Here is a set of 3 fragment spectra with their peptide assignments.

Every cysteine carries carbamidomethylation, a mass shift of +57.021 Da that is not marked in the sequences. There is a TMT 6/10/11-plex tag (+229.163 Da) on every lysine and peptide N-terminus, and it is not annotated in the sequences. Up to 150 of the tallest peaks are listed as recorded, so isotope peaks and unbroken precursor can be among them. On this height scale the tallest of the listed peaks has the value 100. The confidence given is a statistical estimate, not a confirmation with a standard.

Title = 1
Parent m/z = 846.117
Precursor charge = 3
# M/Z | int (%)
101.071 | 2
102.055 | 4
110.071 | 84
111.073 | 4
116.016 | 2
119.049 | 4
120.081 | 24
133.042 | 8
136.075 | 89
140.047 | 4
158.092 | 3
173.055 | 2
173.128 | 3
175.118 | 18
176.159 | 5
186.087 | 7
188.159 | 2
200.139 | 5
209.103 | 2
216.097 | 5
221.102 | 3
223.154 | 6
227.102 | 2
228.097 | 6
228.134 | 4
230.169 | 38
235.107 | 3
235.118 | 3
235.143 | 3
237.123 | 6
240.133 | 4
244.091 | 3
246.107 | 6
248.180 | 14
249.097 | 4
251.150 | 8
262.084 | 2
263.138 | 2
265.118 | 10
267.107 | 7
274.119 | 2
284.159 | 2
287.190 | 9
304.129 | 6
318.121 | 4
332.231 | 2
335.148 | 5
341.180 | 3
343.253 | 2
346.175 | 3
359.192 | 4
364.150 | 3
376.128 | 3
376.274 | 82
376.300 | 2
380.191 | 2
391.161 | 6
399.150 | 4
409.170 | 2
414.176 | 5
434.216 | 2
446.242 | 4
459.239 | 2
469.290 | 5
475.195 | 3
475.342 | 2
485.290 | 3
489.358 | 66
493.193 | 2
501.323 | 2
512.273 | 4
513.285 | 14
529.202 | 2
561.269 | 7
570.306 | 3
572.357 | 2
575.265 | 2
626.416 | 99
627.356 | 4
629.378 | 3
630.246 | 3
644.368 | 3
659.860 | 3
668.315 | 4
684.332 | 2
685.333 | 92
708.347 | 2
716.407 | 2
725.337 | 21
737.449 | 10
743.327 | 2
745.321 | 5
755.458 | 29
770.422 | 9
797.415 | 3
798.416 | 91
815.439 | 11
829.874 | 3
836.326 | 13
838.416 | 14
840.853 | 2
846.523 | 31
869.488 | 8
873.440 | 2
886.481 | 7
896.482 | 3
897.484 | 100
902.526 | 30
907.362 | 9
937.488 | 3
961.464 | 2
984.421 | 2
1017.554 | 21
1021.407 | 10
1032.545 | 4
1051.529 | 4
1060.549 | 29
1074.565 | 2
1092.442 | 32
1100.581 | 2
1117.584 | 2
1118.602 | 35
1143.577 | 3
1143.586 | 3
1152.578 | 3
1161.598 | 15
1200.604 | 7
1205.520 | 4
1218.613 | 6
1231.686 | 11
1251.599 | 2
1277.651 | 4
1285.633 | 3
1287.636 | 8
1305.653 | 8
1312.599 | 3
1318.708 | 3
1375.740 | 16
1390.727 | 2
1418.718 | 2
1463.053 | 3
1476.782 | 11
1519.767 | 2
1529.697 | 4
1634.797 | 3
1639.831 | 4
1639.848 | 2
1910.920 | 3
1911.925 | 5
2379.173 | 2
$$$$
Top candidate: GPEGDIVYTGSLTDFEHLK 0.99
Interpreted peaks:
* 102.055 = imm E
* 110.071 = imm H
* 120.081 = imm F
* 136.075 = imm Y
* 173.055 = internal GD
* 223.154 = internal HL-CO
* 227.102 = internal PE
* 228.097 = internal TGS-H2O
* 230.169 = intact tag
* 235.143 = internal VY-CO
* 237.123 = internal YT-CO
* 246.107 = internal TGS
* 249.097 = internal EH-H2O
* 251.150 = internal HL
* 263.138 = internal VY
* 265.118 = internal YT
* 267.107 = internal EH
* 287.190 = b1
* 359.192 = internal TGSL
* 364.150 = internal TDF
* 376.274 = y1
* 380.191 = internal EHL
* 399.150 = internal PEGD
* 409.170 = internal YTGS
* 414.176 = internal FEH
* 485.290 = a3
* 489.358 = y2
* 493.193 = internal TDFE
* 513.285 = b3
* 529.202 = internal DFEH
* 570.306 = b4
* 626.416 = y3
* 659.860 = y9++
* 685.333 = b5
* 737.449 = y4-H2O
* 755.458 = y4
* 770.422 = a6
* 798.416 = b6
* 869.488 = a7
* 897.484 = b7
* 902.526 = y5
* 1017.554 = y6
* 1060.549 = b8
* 1100.581 = y7-H2O
* 1118.602 = y7
* 1143.586 = b9-H2O
* 1161.598 = b9
* 1200.604 = b10-H2O
* 1218.613 = b10
* 1231.686 = y8
* 1277.651 = a11
* 1287.636 = b11-H2O
* 1305.653 = b11
* 1318.708 = y9
* 1375.740 = y10
* 1390.727 = a12
* 1418.718 = b12
* 1476.782 = y11
* 1519.767 = b13
* 1634.797 = b14
* 1639.848 = y12
* 1910.920 = b16
* 1911.925 = b16 isotope

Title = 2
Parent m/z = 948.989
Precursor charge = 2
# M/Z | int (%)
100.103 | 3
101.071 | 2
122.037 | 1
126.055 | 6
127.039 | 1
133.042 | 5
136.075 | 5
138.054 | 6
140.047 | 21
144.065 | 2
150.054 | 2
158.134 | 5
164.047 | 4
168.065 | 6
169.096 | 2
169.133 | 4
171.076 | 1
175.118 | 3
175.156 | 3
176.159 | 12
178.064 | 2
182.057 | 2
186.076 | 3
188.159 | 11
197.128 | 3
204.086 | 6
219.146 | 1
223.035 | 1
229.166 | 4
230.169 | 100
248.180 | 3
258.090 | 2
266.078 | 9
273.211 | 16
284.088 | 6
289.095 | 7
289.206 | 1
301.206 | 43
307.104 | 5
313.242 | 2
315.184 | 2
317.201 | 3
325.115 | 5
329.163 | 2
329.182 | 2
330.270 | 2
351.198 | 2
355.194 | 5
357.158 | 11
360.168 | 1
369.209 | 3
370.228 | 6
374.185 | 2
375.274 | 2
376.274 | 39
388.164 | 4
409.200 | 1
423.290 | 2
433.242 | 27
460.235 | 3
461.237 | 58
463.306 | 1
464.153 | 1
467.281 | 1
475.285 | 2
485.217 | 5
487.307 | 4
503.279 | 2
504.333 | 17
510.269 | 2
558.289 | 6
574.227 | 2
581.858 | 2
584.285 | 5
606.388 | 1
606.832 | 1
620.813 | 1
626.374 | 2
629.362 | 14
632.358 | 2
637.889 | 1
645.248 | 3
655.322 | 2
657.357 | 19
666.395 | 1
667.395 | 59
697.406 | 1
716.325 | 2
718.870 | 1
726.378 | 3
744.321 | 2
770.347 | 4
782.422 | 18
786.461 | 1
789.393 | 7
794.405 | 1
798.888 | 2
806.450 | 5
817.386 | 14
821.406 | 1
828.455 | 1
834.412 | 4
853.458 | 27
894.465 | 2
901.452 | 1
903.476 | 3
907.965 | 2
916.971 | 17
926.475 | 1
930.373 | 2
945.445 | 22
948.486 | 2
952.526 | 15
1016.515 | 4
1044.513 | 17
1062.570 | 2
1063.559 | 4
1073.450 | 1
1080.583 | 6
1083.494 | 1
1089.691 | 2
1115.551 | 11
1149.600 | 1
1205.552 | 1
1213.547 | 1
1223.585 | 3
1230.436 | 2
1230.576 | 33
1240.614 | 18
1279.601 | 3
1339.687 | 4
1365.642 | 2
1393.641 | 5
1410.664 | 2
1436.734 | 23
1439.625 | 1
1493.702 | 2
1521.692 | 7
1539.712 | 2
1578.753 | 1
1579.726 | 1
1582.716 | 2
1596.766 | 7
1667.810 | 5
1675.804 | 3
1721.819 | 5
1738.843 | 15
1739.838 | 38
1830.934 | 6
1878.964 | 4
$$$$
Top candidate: ACPVCQVADYQK 0.99
Interpreted peaks:
* 101.071 = imm Q
* 133.042 = imm C(cam)
* 136.075 = imm Y
* 169.133 = internal PV-CO
* 197.128 = internal PV
* 230.169 = intact tag
* 258.090 = internal CP
* 273.211 = a1
* 289.095 = internal CQ
* 301.206 = b1
* 357.158 = internal CPV
* 376.274 = y1
* 388.164 = internal VCQ
* 433.242 = a2
* 461.237 = b2
* 485.217 = internal PVCQ
* 487.307 = y2-NH3
* 504.333 = y2
* 558.289 = b3
* 584.285 = internal PVCQV
* 620.813 = y8++
* 629.362 = a4
* 655.322 = internal PVCQVA
* 657.357 = b4
* 667.395 = y3
* 718.870 = y10++
* 782.422 = y4
* 789.393 = a5
* 798.888 = y11++
* 817.386 = b5
* 853.458 = y5
* 945.445 = b6
* 952.526 = y6
* 1016.515 = a7
* 1044.513 = b7
* 1062.570 = y7-H2O
* 1063.559 = y7-NH3
* 1080.583 = y7
* 1115.551 = b8
* 1213.547 = b9-NH3
* 1223.585 = y8-NH3
* 1230.576 = b9
* 1240.614 = y8
* 1339.687 = y9
* 1365.642 = a10
* 1393.641 = b10
* 1436.734 = y10
* 1493.702 = a11
* 1521.692 = b11
* 1578.753 = y11-H2O
* 1579.726 = y11-NH3
* 1596.766 = y11

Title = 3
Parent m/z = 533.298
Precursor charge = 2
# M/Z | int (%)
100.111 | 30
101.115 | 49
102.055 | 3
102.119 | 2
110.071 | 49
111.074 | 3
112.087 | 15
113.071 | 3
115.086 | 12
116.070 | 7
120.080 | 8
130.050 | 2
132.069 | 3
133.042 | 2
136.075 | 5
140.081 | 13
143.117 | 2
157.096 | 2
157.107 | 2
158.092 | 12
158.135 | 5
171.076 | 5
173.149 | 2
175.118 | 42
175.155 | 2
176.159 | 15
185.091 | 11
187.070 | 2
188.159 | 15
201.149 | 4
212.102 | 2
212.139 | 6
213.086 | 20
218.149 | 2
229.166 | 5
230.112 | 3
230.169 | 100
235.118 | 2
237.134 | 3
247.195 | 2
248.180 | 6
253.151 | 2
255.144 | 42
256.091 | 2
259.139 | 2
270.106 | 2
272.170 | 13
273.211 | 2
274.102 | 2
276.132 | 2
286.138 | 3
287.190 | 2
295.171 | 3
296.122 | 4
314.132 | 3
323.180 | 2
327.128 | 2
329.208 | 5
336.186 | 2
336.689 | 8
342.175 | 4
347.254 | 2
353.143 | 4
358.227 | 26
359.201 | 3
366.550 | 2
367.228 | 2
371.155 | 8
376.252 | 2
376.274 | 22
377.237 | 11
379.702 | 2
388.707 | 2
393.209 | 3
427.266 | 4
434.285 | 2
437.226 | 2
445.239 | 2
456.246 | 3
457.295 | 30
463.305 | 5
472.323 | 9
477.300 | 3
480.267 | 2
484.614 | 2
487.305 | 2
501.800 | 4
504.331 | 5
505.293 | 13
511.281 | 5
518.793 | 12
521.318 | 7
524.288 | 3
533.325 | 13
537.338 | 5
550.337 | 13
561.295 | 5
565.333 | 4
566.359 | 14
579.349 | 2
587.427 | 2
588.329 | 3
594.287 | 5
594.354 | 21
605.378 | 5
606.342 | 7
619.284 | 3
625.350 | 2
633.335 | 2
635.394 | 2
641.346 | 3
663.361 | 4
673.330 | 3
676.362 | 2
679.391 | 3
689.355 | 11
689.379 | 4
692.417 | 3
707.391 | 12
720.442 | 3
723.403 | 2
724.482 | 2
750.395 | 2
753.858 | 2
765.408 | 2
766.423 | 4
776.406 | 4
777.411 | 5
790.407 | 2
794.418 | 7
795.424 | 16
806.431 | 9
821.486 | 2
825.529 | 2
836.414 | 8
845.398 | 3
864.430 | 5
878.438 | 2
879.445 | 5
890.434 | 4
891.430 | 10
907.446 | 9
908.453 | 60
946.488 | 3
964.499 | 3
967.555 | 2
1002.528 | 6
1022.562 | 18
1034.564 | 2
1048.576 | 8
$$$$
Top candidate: FQTTSPR 0.99
Interpreted peaks:
* 112.087 = imm R-NH3
* 120.080 = imm F
* 157.107 = y1-H2O
* 158.092 = y1-NH3
* 175.118 = y1
* 230.169 = intact tag
* 255.144 = y2-NH3
* 272.170 = y2
* 286.138 = internal TSP
* 342.175 = y3-NH3
* 359.201 = y3
* 377.237 = b1
* 477.300 = a2
* 505.293 = b2
* 524.288 = parent-H2O++
* 561.295 = y5
* 588.329 = b3-H2O
* 606.342 = b3
* 679.391 = a4
* 689.355 = y6
* 689.379 = b4-H2O
* 707.391 = b4
* 766.423 = a5
* 776.406 = b5-H2O
* 794.418 = b5

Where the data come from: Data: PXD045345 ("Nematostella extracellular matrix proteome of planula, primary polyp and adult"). Biological source: Nematostella vectensis. The study defines the extracellular matrix proteome (matrisome) of the sea anemone Nematostella vectensis and how it changes across life stages. Decellularized mesoglea from planula larvae (3 dpf), primary polyps (10 dpf) and adults was analysed in biological triplicates by TMT9plex quantitative proteomics with high pH fractionation. The digest was prepared with trypsin. Instrument: Q Exactive.